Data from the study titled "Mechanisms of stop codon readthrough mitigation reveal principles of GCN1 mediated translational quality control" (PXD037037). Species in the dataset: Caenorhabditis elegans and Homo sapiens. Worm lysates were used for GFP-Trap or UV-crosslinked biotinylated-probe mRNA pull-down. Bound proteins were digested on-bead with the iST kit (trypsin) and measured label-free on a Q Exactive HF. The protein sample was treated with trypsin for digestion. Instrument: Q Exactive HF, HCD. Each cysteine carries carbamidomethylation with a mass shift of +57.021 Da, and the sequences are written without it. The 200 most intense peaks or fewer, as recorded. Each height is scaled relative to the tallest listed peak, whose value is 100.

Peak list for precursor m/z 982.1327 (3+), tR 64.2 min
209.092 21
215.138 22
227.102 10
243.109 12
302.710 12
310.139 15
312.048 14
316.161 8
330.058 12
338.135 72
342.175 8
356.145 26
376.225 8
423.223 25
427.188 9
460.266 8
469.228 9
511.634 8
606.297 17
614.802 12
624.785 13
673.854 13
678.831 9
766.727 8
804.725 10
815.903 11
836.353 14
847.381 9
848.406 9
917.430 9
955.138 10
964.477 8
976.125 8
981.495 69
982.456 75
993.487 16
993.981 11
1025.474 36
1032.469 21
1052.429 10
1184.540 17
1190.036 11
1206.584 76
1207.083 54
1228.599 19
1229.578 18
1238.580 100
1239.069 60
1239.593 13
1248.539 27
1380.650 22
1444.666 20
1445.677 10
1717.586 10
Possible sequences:
- EPEIPSNQPGEHGKPVPVTDEEGM[Oxidation]AAGR (90%)
Calculated monoisotopic mass: 2943.3669 Da; Mass error: +3.2 ppm; Bond coverage: 9 of 27; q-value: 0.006; Source protein: Probable N-acetylgalactosaminyltransferase 7 (gly-7, O61397); Position in protein: 89-116; Organism: Caenorhabditis elegans; Observed mass: 2943.376 Da
Peak identities: y8 = 836.353, y10 = 1052.429, y12 = 1248.539, y12 2+ = 624.785, y14 = 1444.666, y20 2+ = 1025.474, y23 2+ = 1190.036, y24 2+ = 1238.580, b2 = 227.102, b3 = 356.145, b4 = 469.228, y20-CH4SO 2+ = 993.487, y24-CH4SO 2+ = 1206.584, y24-H2O 2+ = 1229.578, b2-H2O = 209.092, b3-H2O = 338.135, b10-NH3 = 1032.469, p-H2O 3+ = 976.125, NQ internal = 243.109, PGEHGK internal = 606.297, y20-CH4SO 2+ iso1 = 993.981, y24-CH4SO 2+ iso1 = 1207.083, y14 iso1 = 1445.677